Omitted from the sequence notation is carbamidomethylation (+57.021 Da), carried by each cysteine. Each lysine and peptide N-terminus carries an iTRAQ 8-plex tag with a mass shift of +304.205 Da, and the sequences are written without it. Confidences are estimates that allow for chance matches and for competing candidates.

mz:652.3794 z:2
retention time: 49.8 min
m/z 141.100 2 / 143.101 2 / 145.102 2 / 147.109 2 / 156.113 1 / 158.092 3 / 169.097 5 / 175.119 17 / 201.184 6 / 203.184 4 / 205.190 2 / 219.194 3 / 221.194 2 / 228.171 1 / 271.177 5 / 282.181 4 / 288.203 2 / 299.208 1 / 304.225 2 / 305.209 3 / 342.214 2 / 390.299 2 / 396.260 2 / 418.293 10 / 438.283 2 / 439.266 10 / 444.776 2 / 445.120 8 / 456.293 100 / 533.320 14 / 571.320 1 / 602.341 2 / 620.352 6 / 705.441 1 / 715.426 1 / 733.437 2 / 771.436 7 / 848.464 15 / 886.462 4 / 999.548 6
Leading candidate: LDSIDPALR (confidence 99%)
Modifications: only the fixed ones
Precursor mass error: -0.6 ppm
Share of listed intensity explained: 83%
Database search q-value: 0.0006
Neutral mass: 1302.744 Da
Residues whose order the peaks leave open: P6-A7
Marked peaks: 141.100 internal PA-CO; 158.092 y1-NH3+; 169.097 internal PA; 175.119 y1+; 271.177 y2-NH3+; 282.181 internal PAL; 288.203 y2+; 305.209 cleaved tag; 342.214 y3-NH3+; 390.299 a1+; 418.293 b1+; 438.283 y4-H2O+; 439.266 y4-NH3+; 456.293 y4+; 533.320 b2+; 571.320 y5+; 602.341 b3-H2O+; 620.352 b3+; 705.441 a4+; 715.426 b4-H2O+; 733.437 b4+; 771.436 y7+; 848.464 b5+; 886.462 y8+

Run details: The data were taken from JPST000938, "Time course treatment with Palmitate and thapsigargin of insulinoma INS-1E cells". Organism of origin: Rattus rattus. Sample conditions: material: INS-1E insulinoma cells; strain: INS-1E. Peptides were generated by digestion with trypsin. Spectra were recorded on LTQ Orbitrap Velos using HCD fragmentation.